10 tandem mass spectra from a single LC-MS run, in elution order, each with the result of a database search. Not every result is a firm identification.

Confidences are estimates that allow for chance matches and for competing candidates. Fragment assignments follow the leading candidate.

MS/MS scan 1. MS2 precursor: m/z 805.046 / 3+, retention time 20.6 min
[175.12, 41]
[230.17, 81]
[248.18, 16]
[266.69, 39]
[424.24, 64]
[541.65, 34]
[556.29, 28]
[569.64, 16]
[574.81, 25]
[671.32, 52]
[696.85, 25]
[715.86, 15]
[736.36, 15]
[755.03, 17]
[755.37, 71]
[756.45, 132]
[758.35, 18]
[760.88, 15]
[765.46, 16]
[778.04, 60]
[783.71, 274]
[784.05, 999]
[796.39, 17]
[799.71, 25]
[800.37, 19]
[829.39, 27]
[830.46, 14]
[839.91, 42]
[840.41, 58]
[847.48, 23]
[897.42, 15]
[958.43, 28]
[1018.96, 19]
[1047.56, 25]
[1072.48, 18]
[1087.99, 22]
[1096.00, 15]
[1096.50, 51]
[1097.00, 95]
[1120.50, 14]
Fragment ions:
175.12 y1 +R
266.69 y2(2+) +K(tmt)
847.48 y5 +GEE
424.24 y5(2+)
1047.56 y7 +AE
574.81 y8(2+) +T
760.88 y11(2+) +ENE
796.39 y12(2+) +A
839.91 y13(2+) +S
897.42 y14(2+) +D
1018.96 y16(2+) +QN(deam)
830.46 y5-NH3
556.29 b3-CH4SO
671.32 b4-CH4SO
758.35 b5-CH4SO
829.39 b6-CH4SO
958.43 b7-CH4SO
1072.48 b8-CH4SO
783.71 parent-CH4SO(3+)
230.17 intact tag
840.41 y13(2+) M+1
Possible identities:
- (tmt)-M(ox)QN(deam)DSAENETAEGEEK(tmt)R | 45%
- (tmt)-M(ox)Q(deam)NDSAENETAEGEEK(tmt)R | 30%
- (tmt)-M(ox)QNDSAENETAEGEEK(tmt)R with an M+1 precursor | 10%
From protein: Caldesmon 1 (Cald1, E9QA15) | Protein positions: 137-153

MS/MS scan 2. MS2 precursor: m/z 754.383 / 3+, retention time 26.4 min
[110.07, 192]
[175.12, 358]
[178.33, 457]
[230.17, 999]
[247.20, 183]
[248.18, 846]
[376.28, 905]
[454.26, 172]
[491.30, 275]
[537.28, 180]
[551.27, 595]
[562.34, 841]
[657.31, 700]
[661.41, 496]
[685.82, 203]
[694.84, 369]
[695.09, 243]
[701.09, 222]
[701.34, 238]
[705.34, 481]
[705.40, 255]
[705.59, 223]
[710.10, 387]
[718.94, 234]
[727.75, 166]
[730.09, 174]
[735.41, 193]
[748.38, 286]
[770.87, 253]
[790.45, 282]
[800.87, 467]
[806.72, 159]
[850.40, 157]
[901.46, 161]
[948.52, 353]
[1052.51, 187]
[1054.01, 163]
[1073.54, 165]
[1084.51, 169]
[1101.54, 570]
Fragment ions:
376.28 y1 +K(tmt)
491.30 y2 +D
562.34 y3 +A
661.41 y4 +V
790.45 y5 +E
948.52 y7 +GT
901.46 b5
1101.54 b7 +AE
551.27 b7(2+)
657.31 b9(2+) +PD
685.82 b10(2+) +G
800.87 b12(2+) +TE
850.40 b13(2+) +V
1084.51 b7-NH3
1073.54 a7
748.38 parent-H2O(3+)
230.17 intact tag
Possible identities:
- (tmt)-Q(deam)REEQAEPDGTEVADK(tmt) | 70%
- (tmt)-QREEQ(deam)AEPDGTEVADK(tmt) | 25%

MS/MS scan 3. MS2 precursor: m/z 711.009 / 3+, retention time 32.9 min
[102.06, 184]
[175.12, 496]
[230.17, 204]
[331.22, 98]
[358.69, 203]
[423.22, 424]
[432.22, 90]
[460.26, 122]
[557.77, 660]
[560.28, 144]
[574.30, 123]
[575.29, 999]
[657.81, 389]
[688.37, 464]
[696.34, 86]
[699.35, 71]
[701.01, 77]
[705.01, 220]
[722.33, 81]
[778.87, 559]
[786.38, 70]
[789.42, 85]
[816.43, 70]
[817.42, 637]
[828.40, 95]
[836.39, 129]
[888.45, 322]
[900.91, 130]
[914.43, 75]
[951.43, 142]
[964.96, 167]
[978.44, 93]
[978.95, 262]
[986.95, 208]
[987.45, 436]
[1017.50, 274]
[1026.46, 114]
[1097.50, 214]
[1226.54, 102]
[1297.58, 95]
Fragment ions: none made
Possible identities: unknown

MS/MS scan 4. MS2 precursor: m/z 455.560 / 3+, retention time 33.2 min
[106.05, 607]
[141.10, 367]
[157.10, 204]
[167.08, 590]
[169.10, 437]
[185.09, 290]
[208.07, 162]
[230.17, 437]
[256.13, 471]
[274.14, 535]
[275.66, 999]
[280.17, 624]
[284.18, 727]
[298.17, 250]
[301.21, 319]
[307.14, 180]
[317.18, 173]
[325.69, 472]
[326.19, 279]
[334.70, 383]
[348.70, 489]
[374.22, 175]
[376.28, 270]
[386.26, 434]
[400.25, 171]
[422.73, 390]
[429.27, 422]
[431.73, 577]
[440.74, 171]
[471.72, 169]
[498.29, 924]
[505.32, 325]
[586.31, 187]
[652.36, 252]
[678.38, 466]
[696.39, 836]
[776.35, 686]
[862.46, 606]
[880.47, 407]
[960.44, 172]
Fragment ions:
106.05 y1 +S
274.14 y3 +PA
301.21 b1 +(tmt)-A
429.27 b2 +Q
256.13 y3-H2O
498.29 b3-H3PO4
696.39 b5-H3PO4
776.35 b5-H2O
880.47 b7-H3PO4
960.44 b7-H2O
280.17 int. PSL-H2O
298.17 int. PSL
230.17 intact tag
Possible identities:
- (tmt)-AQS(ph)PTPSLPAS | 98%
Formula: C53[13C]4H95N13[15N]O22P | From protein: Synaptopodin-2 (Synpo2, Q91YE8) | Protein positions: 893-903

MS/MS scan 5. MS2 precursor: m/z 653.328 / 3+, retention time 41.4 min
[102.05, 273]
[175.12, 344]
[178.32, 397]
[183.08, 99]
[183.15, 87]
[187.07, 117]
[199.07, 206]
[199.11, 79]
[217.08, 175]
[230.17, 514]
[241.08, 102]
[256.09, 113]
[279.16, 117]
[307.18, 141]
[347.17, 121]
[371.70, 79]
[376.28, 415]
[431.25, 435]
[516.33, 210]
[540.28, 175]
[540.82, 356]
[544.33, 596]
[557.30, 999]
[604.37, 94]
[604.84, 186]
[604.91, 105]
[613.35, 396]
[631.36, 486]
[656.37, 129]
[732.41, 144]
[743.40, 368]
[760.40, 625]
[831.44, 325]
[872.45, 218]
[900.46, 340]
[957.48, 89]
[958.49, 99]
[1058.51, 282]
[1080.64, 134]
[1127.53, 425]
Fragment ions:
175.12 y1 +R
347.17 y3 +GD
557.30 y5 +PL
279.16 y5(2+)
656.37 y6 +V
743.40 y7 +S
872.45 y8 +E
1058.51 y10 +GE
1127.53 y11 +S(-h2o)
431.25 b3 +(tmt)-GGS
544.33 b4 +I
631.36 b5 +S
760.40 b6 +E
831.44 b7 +A
900.46 b8 +S(-h2o)
957.48 b9 +G
540.28 y5-NH3
613.35 b5-H2O
516.33 a4
732.41 a6
187.07 int. GE
199.07 int. SE-H2O
217.08 int. SE
256.09 int. S(-h2o)GE
102.05 immonium E
230.17 intact tag
958.49 b9 M+1
Possible identities:
- (tmt)-GGSISEAS(-h2o)GEESVPLGDR | 90%
Formula: C78[13C]4H133N22[15N]O32 | From protein: Junctional sarcoplasmic reticulum protein 1 (Jsrp1, Q3MI48) | Protein positions: 221-238

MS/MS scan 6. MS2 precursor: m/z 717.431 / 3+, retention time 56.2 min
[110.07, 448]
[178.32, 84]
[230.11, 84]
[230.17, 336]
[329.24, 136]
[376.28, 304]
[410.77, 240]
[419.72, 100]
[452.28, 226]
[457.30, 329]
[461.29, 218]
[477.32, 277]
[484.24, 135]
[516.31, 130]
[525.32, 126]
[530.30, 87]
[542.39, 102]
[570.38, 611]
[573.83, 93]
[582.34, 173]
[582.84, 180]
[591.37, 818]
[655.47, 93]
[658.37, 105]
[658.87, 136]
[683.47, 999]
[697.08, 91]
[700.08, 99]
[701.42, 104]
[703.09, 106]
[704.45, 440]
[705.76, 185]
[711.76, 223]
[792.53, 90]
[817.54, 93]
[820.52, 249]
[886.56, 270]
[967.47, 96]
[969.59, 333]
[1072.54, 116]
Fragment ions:
376.28 y1 +K(tmt)
477.32 y2 +T
591.37 y3 +N
704.45 y4 +I
817.54 y5 +L
886.56 y6 +S(-h2o)
329.24 b1 +(tmt)-V
457.30 b2 +Q
570.38 b3 +L
683.47 b4 +L
820.52 b5 +H
410.77 b5(2+)
461.29 b6(2+) +T
525.32 b7(2+) +Q
582.34 b8(2+) +N
969.59 y7-H2O
452.28 b6-H2O(2+)
516.31 b7-H2O(2+)
658.37 b10-H2O(2+)
542.39 a3
655.47 a4
792.53 a5
711.76 parent-NH3(3+)
230.11 int. TQ
110.07 immonium H
230.17 intact tag
582.84 b8(2+) M+1
658.87 b10-H2O(2+) M+1
Possible identities:
- (tmt)-VQLLHTQNTS(-h2o)LINTK(tmt) | 85%
Formula: C90[13C]8H166N24[15N]2O27

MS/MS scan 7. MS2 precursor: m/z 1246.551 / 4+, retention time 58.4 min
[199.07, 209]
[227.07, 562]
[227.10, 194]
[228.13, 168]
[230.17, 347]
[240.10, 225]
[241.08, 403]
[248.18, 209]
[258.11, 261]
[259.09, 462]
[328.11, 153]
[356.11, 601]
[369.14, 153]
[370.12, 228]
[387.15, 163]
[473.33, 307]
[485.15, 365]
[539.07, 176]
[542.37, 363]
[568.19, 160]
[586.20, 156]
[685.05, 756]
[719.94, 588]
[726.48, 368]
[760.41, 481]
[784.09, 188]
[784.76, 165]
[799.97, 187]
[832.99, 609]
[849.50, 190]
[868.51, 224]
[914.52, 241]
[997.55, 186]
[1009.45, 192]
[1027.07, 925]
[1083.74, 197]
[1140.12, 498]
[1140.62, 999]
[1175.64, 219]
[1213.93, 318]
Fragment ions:
473.33 y2 +PK(tmt)
726.48 y4 +PR
1083.74 y5 +K(tmt)
542.37 y5(2+)
799.97 y9(2+)
849.50 y10(2+) +V
230.17 intact tag
Possible identities:
- (tmt)-M(ox)S(ph)DEETEQVEEQYEEEEEAQEEEEVQEEEK(tmt)PRPK(tmt) with an M+2 precursor | 25%
- (tmt)-M(ox)S(ph)DEETEQVEEQ(deam)YEEEEEAQEEEEVQEEEK(tmt)PRPK(tmt) with an M+1 precursor | 10%
- (tmt)-M(ox)S(ph)DEETEQVEEQYEEEEEAQ(deam)EEEEVQEEEK(tmt)PRPK(tmt) with an M+1 precursor | 5%
- (tmt)-M(ox)S(ph)DEETEQ(deam)VEEQYEEEEEAQEEEEVQEEEK(tmt)PRPK(tmt) with an M+1 precursor | 5%

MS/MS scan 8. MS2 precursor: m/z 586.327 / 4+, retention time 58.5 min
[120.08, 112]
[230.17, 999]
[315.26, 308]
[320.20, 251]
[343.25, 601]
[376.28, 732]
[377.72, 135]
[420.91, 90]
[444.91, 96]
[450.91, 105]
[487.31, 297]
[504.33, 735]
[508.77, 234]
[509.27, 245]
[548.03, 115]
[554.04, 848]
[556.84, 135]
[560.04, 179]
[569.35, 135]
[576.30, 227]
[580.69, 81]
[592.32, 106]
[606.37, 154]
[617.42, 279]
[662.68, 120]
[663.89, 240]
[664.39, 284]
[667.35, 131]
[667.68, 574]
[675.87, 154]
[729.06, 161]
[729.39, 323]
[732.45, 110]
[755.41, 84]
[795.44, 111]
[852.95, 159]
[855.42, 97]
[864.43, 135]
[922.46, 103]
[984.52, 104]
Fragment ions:
376.28 y1 +K(tmt)
504.33 y2 +Q
617.42 y3 +I
377.72 y4(2+) +D(na)
508.77 y6(2+) +FD
667.35 y13(3+)
343.25 b1 +(tmt)-I
569.35 b3 +PE
755.41 b5 +GE
556.84 b6(2+) +K(tmt)
606.37 b7(2+) +V
663.89 b8(2+) +D
487.31 y2-NH3
315.26 a1
120.08 immonium F
230.17 intact tag
509.27 y6(2+) M+1
664.39 b8(2+) M+1
Possible identities:
- (tmt)-IPEGEK(tmt)VDFDDIQK(tmt) and a sodium ion in place of a proton (+21.982 Da), position not fixed by the fragments | 90%
From protein: Troponin T, fast skeletal muscle (Tnnt3, Q9QZ47) | Protein positions: 62-75

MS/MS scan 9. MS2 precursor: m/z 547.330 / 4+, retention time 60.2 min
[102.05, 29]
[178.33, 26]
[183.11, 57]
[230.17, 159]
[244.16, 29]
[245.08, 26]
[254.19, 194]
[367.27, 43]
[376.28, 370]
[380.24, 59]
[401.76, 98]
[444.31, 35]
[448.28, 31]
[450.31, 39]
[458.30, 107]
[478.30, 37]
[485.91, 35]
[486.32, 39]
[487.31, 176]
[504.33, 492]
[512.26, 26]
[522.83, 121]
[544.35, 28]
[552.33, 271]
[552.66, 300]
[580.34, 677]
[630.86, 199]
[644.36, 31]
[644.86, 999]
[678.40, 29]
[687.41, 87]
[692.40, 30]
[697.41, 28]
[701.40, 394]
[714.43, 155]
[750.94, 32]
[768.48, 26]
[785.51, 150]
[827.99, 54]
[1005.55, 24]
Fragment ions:
376.28 y1 +K(tmt)
504.33 y2 +Q
785.51 y5 +VS(-h2o)L
401.76 b3(2+) +(tmt)-SK(tmt)Q
458.30 b4(2+) +L
522.83 b5(2+) +E
580.34 b6(2+) +D
644.86 b7(2+) +E
701.40 b8(2+) +L
750.94 b9(2+) +V
486.32 y2-H2O
487.31 y2-NH3
244.16 y2-NH3(2+)
768.48 y5-NH3
692.40 b8-H2O(2+)
183.11 int. S(-h2o)L
245.08 int. ED
102.05 immonium E
230.17 intact tag
Possible identities:
- (tmt)-SK(tmt)QLEDELVS(-h2o)LQK(tmt) | 85%
Formula: C89[13C]12H171N20[15N]3O29 | From protein: Tropomyosin alpha-1 chain (Tpm1, P58771) | Protein positions: 36-48

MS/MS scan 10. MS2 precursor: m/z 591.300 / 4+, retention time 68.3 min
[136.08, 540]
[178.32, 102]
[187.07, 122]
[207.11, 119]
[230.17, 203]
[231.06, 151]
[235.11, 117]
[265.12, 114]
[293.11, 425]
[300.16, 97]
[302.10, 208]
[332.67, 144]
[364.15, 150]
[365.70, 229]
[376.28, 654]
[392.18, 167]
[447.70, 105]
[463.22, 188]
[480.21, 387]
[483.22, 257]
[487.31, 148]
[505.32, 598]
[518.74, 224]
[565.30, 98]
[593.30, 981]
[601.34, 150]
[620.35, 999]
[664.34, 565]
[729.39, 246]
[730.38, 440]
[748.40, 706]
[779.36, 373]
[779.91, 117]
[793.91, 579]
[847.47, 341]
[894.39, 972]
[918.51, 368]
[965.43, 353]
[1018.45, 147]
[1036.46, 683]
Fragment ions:
601.34 b3 +(tmt)-ELE
730.38 b4 +E
729.39 b10(2+)
793.91 b11(2+) +E
230.17 intact tag
Possible identities:
- (tmt)-ELEELSERLEEAGGASAGQR with an M+2 precursor | 30%
- (tmt)-ELEELSERLEEAGGASAGQ(deam)R with an M+1 precursor | 15%
- (tmt)-QK(tmt)C(mmts)QELTQEC(mmts)DEK(tmt) with an M+1 precursor | 15%

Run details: The sample was sourced from Mus musculus. Recorded for this sample: strain: C57BL/6J; material: quadriceps muscle; extract: TiO2 phosphopeptide enrichment (acetyl-lysine flow-through); sex: male; mixed groups: young, aged, aged + Corylin, pooled reference. The digestion used trypsin. Instrument of acquisition: Orbitrap Fusion Lumos.